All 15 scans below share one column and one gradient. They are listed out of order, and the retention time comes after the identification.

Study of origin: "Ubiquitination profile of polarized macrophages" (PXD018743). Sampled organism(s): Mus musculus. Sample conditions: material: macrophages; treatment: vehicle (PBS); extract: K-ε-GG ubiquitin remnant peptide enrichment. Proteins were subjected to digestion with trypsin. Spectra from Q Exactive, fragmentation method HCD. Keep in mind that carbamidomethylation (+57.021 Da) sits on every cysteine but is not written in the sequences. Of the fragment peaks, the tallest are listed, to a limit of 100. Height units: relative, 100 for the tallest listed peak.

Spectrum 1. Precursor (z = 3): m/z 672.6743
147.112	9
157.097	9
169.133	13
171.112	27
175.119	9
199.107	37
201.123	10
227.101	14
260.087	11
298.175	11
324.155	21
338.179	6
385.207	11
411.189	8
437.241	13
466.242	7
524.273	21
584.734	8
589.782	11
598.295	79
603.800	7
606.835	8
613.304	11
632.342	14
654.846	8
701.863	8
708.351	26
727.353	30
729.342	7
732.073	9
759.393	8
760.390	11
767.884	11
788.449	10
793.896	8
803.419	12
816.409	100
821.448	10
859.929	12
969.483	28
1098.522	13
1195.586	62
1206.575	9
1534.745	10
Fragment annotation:
y1 +R: 175.119
y2 +Y: 338.179
y3 +Q: 466.242
y4 +F: 613.304
y5 +N: 727.353
y6 +K(gg): 969.483
y7 +E: 1098.522
y8 +P: 1195.586
y8 2+: 598.295
y9 2+ +L: 654.846
y11 +PE: 1534.745
y11 2+: 767.884
y12 2+ +P: 816.409
y13 2+ +S: 859.929
b2 +TP: 199.107
b3 +V: 298.175
b4 +S: 385.207
b7 +PPE: 708.351
b8 +L: 821.448
y8-NH3 2+: 589.782
b8-H2O: 803.419
a2: 171.112
int. PE: 227.101
int. PPE: 324.155
int. SPPE: 411.189
int. PPEL: 437.241
Rank 1: TPVSPPELPEK(gg)NFQYR
Estimated confidence: 99%
Eluted at 52.4 min

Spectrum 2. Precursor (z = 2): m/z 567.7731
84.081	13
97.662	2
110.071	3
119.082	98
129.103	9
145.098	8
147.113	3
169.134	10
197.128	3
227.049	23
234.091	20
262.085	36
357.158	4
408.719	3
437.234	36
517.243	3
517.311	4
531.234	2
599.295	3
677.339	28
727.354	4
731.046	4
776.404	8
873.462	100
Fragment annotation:
y1 +K: 147.113
y3 +K(gg)Q: 517.311
y4 +C: 677.339
y5 +V: 776.404
y6 +P: 873.462
y6 2+: 437.234
y7 2+ +C: 517.243
b2 +TC: 262.085
y1-H2O: 129.103
a2: 234.091
int. PV-CO: 169.134
int. PV: 197.128
int. CPV: 357.158
int. CK(gg)Q: 531.234
int. PVCK(gg): 599.295
int. PVCK(gg)Q: 727.354
immonium K-NH3: 84.081
Rank 1: TCPVCK(gg)QK
Estimated confidence: 99%
Eluted at 16.5 min

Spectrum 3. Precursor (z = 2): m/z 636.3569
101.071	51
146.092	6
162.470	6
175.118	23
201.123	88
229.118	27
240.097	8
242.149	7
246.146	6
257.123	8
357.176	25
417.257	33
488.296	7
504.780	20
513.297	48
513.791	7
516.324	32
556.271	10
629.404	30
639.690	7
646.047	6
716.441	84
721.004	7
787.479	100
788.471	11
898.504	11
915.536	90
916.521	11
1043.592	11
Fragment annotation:
y1 +R: 175.118
y2 +K(gg): 417.257
y3 +V: 516.324
y4 +L: 629.404
y5 +S: 716.441
y6 +A: 787.479
y7 +Q: 915.536
y8 +Q: 1043.592
b2 +DL: 229.118
b3 +Q: 357.176
b5 +QA: 556.271
y7-NH3: 898.504
y8-H2O 2+: 513.297
y8-NH3 2+: 513.791
a2: 201.123
int. LQ: 242.149
int. QQ: 257.123
immonium Q: 101.071
Rank 1: DLQQASLVK(gg)R
Estimated confidence: 99%
Eluted at 34.9 min

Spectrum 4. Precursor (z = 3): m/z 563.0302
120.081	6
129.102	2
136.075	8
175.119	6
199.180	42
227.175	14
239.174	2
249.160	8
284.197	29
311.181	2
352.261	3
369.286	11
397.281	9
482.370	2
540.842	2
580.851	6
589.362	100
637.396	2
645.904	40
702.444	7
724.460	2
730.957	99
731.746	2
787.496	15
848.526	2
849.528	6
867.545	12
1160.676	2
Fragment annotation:
y1 +R: 175.119
y9: 867.545
y12 2+ +PGR: 589.362
y13 2+ +L: 645.904
y14 2+ +L: 702.444
y15 2+ +G: 730.957
y16 2+ +L: 787.496
b2 +LL: 227.175
b3 +G: 284.197
b4 +L: 397.281
y12-NH3 2+: 580.851
y13-NH3 2+: 637.396
a2: 199.180
a4: 369.286
int. PGR: 311.181
Rank 1: LLGLLPGRPGLAALLGR
Estimated confidence: 99%
Eluted at 80.1 min

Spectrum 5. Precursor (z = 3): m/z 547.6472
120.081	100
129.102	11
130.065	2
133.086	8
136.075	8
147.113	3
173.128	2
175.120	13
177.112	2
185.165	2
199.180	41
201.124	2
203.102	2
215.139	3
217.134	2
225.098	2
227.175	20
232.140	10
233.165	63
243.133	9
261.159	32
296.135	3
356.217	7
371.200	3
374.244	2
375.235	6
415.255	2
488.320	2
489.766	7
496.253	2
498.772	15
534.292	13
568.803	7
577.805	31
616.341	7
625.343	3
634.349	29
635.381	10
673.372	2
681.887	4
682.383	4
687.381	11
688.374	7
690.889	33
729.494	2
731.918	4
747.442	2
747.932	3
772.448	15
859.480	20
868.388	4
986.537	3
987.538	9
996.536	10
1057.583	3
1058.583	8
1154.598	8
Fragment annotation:
y1 +R: 175.120
y3 +SL: 375.235
y4 +I: 488.320
y5 +F: 635.381
y6 +H: 772.448
y7 +S: 859.480
y8 +H: 996.536
y8 2+: 498.772
y9 2+ +A: 534.292
y10 +S: 1154.598
y10 2+: 577.805
y11 2+ +L: 634.349
y12 2+ +L: 690.889
y13 2+ +L: 747.442
b2 +FL: 261.159
b3 +L: 374.244
y8-H2O 2+: 489.766
y10-H2O 2+: 568.803
y11-H2O 2+: 625.343
y12-H2O 2+: 681.887
y12-NH3 2+: 682.383
a2: 233.165
int. LS-CO: 173.128
int. LL-CO: 199.180
int. LS: 201.124
int. HS: 225.098
int. LL: 227.175
int. SAH: 296.135
immonium F: 120.081
Rank 1: FLLLSAHSHFISLR
Estimated confidence: 99%
Eluted at 64.9 min

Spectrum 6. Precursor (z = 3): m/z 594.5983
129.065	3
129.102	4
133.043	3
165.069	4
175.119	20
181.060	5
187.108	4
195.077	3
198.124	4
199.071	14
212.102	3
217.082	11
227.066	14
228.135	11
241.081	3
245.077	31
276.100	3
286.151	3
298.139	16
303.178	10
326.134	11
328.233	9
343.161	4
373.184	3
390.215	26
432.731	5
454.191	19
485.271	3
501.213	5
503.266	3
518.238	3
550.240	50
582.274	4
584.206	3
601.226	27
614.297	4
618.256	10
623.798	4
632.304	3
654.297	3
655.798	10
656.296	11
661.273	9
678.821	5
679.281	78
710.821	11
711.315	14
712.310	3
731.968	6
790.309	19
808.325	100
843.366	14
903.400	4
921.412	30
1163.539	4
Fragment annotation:
y1 +R: 175.119
y2 +Q: 303.178
y3 +S: 390.215
y4 +C: 550.240
y5 +E: 679.281
y6 +E: 808.325
y7 +L: 921.412
y8 +K(gg): 1163.539
y8 2+: 582.274
y9 2+ +M(ox): 655.798
b2 +ED: 245.077
y2-NH3: 286.151
y3-NH3: 373.184
y5-H2O: 661.273
y6-H2O: 790.309
y7-H2O: 903.400
y9-CH4SO 2+: 623.798
y10-H2O 2+: 710.821
y10-NH3 2+: 711.315
b2-H2O: 227.066
b3-H2O: 326.134
b4-H2O: 454.191
b5-H2O: 601.226
b6-H2O: 843.366
a2: 217.082
int. VQ: 228.135
int. QM(ox): 276.100
int. DVQ: 343.161
int. K(gg)LE: 485.271
int. M(ox)K(gg)L: 503.266
int. QM(ox)K(gg): 518.238
int. M(ox)K(gg)LE: 632.304
immonium C(cam): 133.043
y9 2+ M+1: 656.296
Rank 1: EDVQM(ox)K(gg)LEECSQR
Estimated confidence: 99%
Eluted at 42.7 min

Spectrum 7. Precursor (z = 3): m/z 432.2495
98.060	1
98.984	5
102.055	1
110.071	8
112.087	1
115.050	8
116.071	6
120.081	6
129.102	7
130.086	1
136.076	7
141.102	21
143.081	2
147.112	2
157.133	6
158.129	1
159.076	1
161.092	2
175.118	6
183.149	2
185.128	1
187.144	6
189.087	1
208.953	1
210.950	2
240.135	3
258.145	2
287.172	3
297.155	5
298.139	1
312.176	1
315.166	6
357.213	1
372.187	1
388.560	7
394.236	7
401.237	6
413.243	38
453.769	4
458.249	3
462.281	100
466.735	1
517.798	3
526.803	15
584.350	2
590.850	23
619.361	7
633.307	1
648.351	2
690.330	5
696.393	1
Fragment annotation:
y1 +R: 175.118
y3 +PW: 458.249
y5 2+ +VR: 357.213
y7 2+ +PL: 462.281
y8 2+ +E: 526.803
b2 +K(gg)E: 372.187
y5-NH3: 696.393
y7-NH3 2+: 453.769
y8-H2O 2+: 517.798
immonium E: 102.055
immonium R-NH3: 112.087
Rank 1: K(gg)EPLVRPWR
Estimated confidence: 90%
Eluted at 37.0 min

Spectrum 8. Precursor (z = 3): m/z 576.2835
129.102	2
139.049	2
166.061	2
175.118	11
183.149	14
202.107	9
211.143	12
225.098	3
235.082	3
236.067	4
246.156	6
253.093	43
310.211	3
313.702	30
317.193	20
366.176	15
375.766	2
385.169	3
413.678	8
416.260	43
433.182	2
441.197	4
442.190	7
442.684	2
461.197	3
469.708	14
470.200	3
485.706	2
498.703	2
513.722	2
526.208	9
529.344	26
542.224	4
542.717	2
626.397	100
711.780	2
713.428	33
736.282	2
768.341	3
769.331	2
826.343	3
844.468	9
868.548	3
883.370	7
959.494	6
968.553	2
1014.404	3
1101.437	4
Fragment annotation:
y1 +R: 175.118
y2 +A: 246.156
y3 +A: 317.193
y4 +V: 416.260
y5 +L: 529.344
y6 +P: 626.397
y6 2+: 313.702
y7 +S: 713.428
y8 +M: 844.468
y9 +D: 959.494
b2 +DH: 253.093
b3 +I: 366.176
b4 +C: 526.208
b5 +K(gg): 768.341
b6 +D: 883.370
b6 2+: 442.190
b7 +M: 1014.404
b8 +S: 1101.437
b2-H2O: 235.082
b6-H2O 2+: 433.182
b7-H2O 2+: 498.703
b8-H2O 2+: 542.224
a2: 225.098
int. PL-CO: 183.149
int. PL: 211.143
int. PLV: 310.211
Rank 1: DHICK(gg)DMSPLVAAR
Estimated confidence: 99%
Eluted at 41.6 min

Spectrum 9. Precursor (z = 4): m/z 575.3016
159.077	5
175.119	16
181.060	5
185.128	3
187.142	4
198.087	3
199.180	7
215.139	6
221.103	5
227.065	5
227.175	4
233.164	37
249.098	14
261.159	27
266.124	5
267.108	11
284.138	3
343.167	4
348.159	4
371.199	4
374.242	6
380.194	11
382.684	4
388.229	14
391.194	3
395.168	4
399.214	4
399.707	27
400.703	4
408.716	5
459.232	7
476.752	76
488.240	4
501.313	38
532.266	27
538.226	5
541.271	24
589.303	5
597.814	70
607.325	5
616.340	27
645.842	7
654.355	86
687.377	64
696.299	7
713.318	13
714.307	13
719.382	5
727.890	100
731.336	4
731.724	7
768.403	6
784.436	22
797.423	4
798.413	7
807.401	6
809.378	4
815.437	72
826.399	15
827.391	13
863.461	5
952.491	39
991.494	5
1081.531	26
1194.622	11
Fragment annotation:
y1 +R: 175.119
y3 +NV: 388.229
y4 +I: 501.313
y5 +D: 616.340
y6 +A: 687.377
y7 +Q: 815.437
y8 +H: 952.491
y8 2+: 476.752
y9 +E: 1081.531
y9 2+: 541.271
y10 +L: 1194.622
y10 2+: 597.814
y11 2+ +L: 654.355
y12 2+ +F: 727.890
y13 2+ +L: 784.436
y15 2+ +SA: 863.461
b6: 731.336
b8 +LF: 991.494
y3-NH3: 371.199
y7-H2O: 797.423
y7-NH3: 798.413
y7-H2O 2+: 399.214
y7-NH3 2+: 399.707
y9-H2O 2+: 532.266
y10-NH3 2+: 589.303
y11-NH3 2+: 645.842
y12-NH3 2+: 719.382
b2-NH3: 227.065
b6-H2O: 713.318
b6-NH3: 714.307
b7-H2O: 826.399
b7-NH3: 827.391
int. SA: 159.077
int. AL: 185.128
int. LL-CO: 199.180
int. LL: 227.175
int. LF-CO: 233.164
int. EH-H2O: 249.098
int. LF: 261.159
int. HQ: 266.124
int. EH: 267.108
int. LFL: 374.242
int. LEH: 380.194
int. EHQ: 395.168
Rank 1: QDSK(gg)SALFLLEHQADINVR
Estimated confidence: 99%
Eluted at 62.7 min

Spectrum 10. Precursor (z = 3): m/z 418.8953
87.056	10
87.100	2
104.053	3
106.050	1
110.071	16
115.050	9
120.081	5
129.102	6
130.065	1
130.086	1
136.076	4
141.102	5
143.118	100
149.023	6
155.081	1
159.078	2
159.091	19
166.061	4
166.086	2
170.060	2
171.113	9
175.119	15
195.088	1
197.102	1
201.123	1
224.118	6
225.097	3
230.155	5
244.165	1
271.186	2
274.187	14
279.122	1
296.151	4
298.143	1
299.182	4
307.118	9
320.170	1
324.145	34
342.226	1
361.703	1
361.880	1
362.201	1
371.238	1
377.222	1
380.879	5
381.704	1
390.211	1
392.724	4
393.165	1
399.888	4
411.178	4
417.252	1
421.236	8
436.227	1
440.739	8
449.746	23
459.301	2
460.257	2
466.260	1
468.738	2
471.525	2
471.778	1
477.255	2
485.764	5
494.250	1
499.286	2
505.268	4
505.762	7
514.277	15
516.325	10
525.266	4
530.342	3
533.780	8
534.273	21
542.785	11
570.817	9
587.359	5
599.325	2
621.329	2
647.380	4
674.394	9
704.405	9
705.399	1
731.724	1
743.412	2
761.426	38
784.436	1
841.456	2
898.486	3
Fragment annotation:
y1 +R: 175.119
y2 +V: 274.187
y3 +K(gg): 516.325
y4 +A: 587.359
y5 +S: 674.394
y6 +S: 761.426
y7 +H: 898.486
y7 2+: 449.746
y8 2+ +W: 542.785
y9 2+ +L: 599.325
y9 3+: 399.888
b2 +GL: 171.113
b4 +WH: 494.250
y6-H2O: 743.412
y7-H2O 2+: 440.739
y8-H2O 2+: 533.780
y8-NH3 2+: 534.273
a2: 143.118
int. HS-CO: 197.102
int. HS: 225.097
int. WH-CO: 296.151
int. WH: 324.145
int. WHS-H2O: 393.165
int. WHS: 411.178
immonium H: 110.071
immonium W: 159.091
Rank 1: GLWHSSAK(gg)VR
Estimated confidence: 99%
Eluted at 29.2 min

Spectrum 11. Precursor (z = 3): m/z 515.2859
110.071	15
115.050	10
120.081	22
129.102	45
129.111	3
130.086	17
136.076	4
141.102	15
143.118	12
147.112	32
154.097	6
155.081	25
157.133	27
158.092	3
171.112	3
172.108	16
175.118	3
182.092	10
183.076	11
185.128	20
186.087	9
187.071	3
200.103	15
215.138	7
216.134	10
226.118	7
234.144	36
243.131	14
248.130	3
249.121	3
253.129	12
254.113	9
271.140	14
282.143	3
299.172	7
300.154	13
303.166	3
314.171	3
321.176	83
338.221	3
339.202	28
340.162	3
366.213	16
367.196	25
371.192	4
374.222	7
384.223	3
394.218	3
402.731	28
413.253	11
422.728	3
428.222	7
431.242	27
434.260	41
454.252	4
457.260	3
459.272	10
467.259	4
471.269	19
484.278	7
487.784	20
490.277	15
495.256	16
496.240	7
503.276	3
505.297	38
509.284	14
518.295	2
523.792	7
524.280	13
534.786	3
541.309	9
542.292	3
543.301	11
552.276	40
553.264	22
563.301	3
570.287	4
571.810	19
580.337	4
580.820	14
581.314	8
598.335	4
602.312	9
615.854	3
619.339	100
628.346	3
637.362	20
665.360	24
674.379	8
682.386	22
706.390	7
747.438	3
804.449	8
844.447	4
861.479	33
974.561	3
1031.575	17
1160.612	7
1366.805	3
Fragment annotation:
y1 +K: 147.112
y2 +S: 234.144
y3 +S: 321.176
y4 +L: 434.260
y5 +A: 505.297
y6 +N: 619.339
y7 +K(gg): 861.479
y7 2+: 431.242
y8 +L: 974.561
y8 2+: 487.784
y9 +G: 1031.575
y10 2+ +E: 580.820
y11 2+ +L: 637.362
b2 +QA: 200.103
b3 +A: 271.140
b4 +L: 384.223
b6 +EG: 570.287
y1-H2O: 129.102
y1-NH3: 130.086
y2-H2O: 216.134
y3-H2O: 303.166
y6-NH3: 602.312
y7-NH3: 844.447
y7-NH3 2+: 422.728
y10-H2O 2+: 571.810
y11-H2O 2+: 628.346
b2-H2O: 182.092
b2-NH3: 183.076
b3-H2O: 253.129
b3-NH3: 254.113
b4-H2O: 366.213
b4-NH3: 367.196
b5-H2O: 495.256
b5-NH3: 496.240
b6-H2O: 552.276
b6-NH3: 553.264
b7-H2O: 665.360
b8-H2O 2+: 454.252
a2: 172.108
a6: 542.292
prec-H2O 3+: 509.284
int. GL-CO: 143.118
int. AL-CO: 157.133
int. NA-CO: 158.092
int. GL: 171.112
int. AL: 185.128
int. NA: 186.087
int. EG: 187.071
int. LE-CO: 215.138
int. LE: 243.131
int. LEG-H2O: 282.143
int. NAL: 299.172
int. LEG: 300.154
int. ALE: 314.171
int. ALEG: 371.192
int. GLK(gg): 413.253
int. K(gg)NA: 428.222
int. LK(gg)NA: 541.309
Rank 1: QAALEGLK(gg)NALSSK
Estimated confidence: 99%
Eluted at 56.1 min

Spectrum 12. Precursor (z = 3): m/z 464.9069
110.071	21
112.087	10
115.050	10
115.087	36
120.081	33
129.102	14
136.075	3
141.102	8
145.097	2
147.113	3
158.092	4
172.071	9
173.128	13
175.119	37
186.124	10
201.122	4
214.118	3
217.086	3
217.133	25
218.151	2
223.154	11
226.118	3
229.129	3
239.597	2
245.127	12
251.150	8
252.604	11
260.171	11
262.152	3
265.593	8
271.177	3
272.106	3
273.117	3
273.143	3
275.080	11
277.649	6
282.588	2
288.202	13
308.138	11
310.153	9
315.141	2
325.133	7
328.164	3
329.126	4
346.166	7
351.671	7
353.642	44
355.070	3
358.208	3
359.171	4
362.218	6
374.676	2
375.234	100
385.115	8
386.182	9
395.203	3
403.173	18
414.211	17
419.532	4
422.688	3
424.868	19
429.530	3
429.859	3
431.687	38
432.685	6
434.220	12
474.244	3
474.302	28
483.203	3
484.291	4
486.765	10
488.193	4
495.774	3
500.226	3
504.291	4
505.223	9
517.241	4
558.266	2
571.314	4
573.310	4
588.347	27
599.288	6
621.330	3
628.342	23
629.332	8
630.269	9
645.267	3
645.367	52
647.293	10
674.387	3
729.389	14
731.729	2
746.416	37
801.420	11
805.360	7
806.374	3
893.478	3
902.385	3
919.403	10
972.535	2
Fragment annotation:
y1 +R: 175.119
y2 +I: 288.202
y3 +S: 375.234
y4 +V: 474.302
y5 +N: 588.347
y6 +G: 645.367
y7 +T: 746.416
y8 +F: 893.478
y9 2+ +P: 495.774
b2 +K(gg)C: 403.173
b3 +P: 500.226
b4 +F: 647.293
b5 2+ +T: 374.676
b6 +G: 805.360
b7 +N: 919.403
y1-NH3: 158.092
y2-NH3: 271.177
y3-NH3: 358.208
y5-NH3: 571.314
y6-NH3: 628.342
y7-NH3: 729.389
y9-H2O: 972.535
y9-H2O 2+: 486.765
b3-NH3: 483.203
b4-NH3: 630.269
b4-H2O 2+: 315.141
b7-NH3: 902.385
int. GN: 172.071
int. SI-CO: 173.128
int. NV-CO: 186.124
int. SI: 201.122
int. NV: 214.118
int. PF-CO: 217.133
int. PF: 245.127
int. TGN: 273.117
int. PFTGN: 517.241
immonium R-NH3: 112.087
immonium F: 120.081
Rank 1: K(gg)CPFTGNVSIR
Estimated confidence: 99%
Eluted at 40.9 min

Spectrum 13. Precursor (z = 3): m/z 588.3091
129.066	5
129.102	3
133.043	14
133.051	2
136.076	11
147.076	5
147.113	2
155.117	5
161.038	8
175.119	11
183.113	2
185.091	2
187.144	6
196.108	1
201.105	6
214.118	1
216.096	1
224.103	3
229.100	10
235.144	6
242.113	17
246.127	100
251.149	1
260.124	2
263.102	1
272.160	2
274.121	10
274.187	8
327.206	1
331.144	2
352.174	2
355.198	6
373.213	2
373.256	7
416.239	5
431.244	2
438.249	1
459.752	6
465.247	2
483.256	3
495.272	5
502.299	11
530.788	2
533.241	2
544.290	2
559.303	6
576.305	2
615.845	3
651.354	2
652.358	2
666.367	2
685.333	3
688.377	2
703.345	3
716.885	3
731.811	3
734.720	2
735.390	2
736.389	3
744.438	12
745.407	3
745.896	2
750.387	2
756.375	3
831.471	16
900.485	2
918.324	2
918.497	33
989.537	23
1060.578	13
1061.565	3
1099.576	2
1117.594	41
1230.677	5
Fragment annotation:
y1 +R: 175.119
y2 +V: 274.187
y3 +V: 373.256
y4 +E: 502.299
y5 +K(gg): 744.438
y6 +S: 831.471
y6 2+: 416.239
y7 +S: 918.497
y7 2+: 459.752
y8 +A: 989.537
y8 2+: 495.272
y9 +A: 1060.578
y9 2+: 530.788
y10 +G: 1117.594
y10 2+: 559.303
y11 +L: 1230.677
y11 2+: 615.845
y12 2+ +T: 666.367
y13 2+ +T: 716.885
y14 2+ +G: 745.407
b2 +CI: 274.121
b3 +G: 331.144
b5 +TT: 533.241
b7 +LG: 703.345
y7-H2O: 900.485
y10-H2O: 1099.576
y14-H2O 2+: 736.389
b7-H2O: 685.333
b8-H2O: 756.375
a1: 133.043
a2: 246.127
int. GA: 129.066
int. GTT-H2O: 242.113
int. GTT: 260.124
int. IGT: 272.160
Rank 1: CIGTTLGAASSK(gg)EVVR
Estimated confidence: 99%
Eluted at 41.7 min

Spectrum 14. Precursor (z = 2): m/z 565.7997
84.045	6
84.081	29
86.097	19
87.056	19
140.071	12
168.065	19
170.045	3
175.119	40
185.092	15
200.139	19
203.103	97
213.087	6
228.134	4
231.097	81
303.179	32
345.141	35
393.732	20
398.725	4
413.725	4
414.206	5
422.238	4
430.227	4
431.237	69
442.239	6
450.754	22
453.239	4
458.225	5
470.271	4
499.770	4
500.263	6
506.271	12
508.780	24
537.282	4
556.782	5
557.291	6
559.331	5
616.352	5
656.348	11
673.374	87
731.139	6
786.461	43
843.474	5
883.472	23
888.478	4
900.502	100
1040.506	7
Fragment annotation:
y1 +R: 175.119
y2 +Q: 303.179
y3 +Q: 431.237
y4 +K(gg): 673.374
y5 +L: 786.461
y5 2+: 393.732
y6 +N: 900.502
y6 2+: 450.754
b2 +TE: 231.097
b3 +N: 345.141
b4 +L: 458.225
y3-NH3: 414.206
y4-NH3: 656.348
y6-NH3: 883.472
y6-NH3 2+: 442.239
y7-H2O 2+: 506.271
b2-H2O: 213.087
a2: 203.103
a4: 430.227
prec-NH3 2+: 557.291
int. NL-CO: 200.139
int. NL: 228.134
int. NLK(gg): 470.271
immonium E-H2O: 84.045
immonium L/I: 86.097
immonium N: 87.056
Rank 1: TENLK(gg)QQR
Estimated confidence: 99%
Eluted at 17.7 min

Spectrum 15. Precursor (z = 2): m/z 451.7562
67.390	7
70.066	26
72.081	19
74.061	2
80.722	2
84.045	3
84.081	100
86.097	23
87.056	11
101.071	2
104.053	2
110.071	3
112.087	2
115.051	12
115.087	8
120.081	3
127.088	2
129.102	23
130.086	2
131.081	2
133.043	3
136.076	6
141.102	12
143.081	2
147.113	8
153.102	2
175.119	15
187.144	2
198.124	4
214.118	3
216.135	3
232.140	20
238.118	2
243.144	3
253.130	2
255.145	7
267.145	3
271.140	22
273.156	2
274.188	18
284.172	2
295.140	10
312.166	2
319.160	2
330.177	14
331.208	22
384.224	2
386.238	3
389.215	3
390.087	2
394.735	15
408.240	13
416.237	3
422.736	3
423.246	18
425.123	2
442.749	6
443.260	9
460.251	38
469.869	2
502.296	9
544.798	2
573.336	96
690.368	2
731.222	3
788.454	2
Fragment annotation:
y1 +R: 175.119
y2 +G: 232.140
y3 +V: 331.208
y4 +E: 460.251
y5 +L: 573.336
y6 2+ +K(gg): 408.240
b2 +SK(gg): 330.177
b3 +L: 443.260
b2-H2O: 312.166
prec-H2O 2+: 442.749
immonium V: 72.081
immonium E-H2O: 84.045
immonium L/I: 86.097
immonium R-NH3: 112.087
Rank 1: SK(gg)LEVGR
Estimated confidence: 99%
Eluted at 23.4 min